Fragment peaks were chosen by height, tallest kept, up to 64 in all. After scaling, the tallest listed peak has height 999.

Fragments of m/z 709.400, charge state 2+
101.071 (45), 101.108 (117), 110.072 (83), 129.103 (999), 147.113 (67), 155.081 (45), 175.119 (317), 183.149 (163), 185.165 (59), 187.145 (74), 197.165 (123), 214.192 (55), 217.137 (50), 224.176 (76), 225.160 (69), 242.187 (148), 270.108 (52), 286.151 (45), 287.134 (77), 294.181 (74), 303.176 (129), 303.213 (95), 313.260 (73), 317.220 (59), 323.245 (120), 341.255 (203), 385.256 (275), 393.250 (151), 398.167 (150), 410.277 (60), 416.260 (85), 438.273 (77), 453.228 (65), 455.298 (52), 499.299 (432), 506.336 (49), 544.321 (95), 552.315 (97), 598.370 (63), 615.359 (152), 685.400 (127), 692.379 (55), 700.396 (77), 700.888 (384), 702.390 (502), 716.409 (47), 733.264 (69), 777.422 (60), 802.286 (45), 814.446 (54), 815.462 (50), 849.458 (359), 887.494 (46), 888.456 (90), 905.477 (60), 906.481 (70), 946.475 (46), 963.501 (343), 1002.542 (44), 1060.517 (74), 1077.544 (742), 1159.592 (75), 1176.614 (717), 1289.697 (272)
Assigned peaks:
1077.544 → y9
1176.614 → y10
702.390 → y6
700.888 → prec-NH3 2+
849.458 → y7
963.501 → y8
175.119 → y1
1289.697 → y11
341.255 → b3
615.359 → y5
242.187 → b2
303.176 → y2
323.245 → b3-H2O
101.108 → a1
552.315 → b5-NH3
544.321 → y4
416.260 → y3
700.396 → prec-H2O 2+
438.273 → b4-NH3
287.134 → int. SAQ
224.176 → b2-H2O
1159.592 → y10-NH3
1060.517 → y9-NH3
313.260 → a3
225.160 → b2-NH3
214.192 → a2
455.298 → b4
716.409 → b6
946.475 → y8-NH3
101.071 → imm. Q
286.151 → y2-NH3
1002.542 → b9
Sequence: KLVNNFSAQIQR 0.99
Bonds covered: 11 of 11; Source protein: ATP-binding protein Uup (uup, A0A6L9JEI4); Stretches of unproven order: none

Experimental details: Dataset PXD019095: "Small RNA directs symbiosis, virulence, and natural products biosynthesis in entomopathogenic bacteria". Origin (species): Photorhabdus laumondii. The protease here was trypsin. Data acquired on Q Exactive.